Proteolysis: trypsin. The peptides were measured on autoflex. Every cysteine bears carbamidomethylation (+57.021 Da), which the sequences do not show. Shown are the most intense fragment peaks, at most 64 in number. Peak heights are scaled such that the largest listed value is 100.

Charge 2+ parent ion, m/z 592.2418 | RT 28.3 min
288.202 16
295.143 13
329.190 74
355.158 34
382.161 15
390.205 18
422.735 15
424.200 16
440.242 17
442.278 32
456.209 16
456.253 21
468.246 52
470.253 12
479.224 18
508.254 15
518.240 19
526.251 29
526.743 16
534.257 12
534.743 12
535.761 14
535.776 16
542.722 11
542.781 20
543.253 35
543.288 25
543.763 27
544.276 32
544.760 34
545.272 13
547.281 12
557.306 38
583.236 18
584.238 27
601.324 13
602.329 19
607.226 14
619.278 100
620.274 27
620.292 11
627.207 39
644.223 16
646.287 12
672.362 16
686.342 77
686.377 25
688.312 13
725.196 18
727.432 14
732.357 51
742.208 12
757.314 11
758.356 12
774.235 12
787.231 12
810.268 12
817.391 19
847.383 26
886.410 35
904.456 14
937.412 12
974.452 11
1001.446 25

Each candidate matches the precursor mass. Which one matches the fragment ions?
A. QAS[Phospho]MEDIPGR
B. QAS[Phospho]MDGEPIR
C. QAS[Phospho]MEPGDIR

The answer is A, QAS[Phospho]MEDIPGR. Matched b and y ions per candidate: 6 for A, 3 for B and 4 for C.

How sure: 0.99
Ion assignments: 329.190: y3, 442.278: y4, 557.306: y5, 686.342: y6, 817.391: y7, 742.208: b6, 886.410: y8-H3PO4, 479.224: y9-H3PO4++, 644.223: b6-H3PO4, 725.196: b6-NH3, 757.314: b7-H3PO4, 543.253: prec-H3PO4++, 583.236: prec-H2O++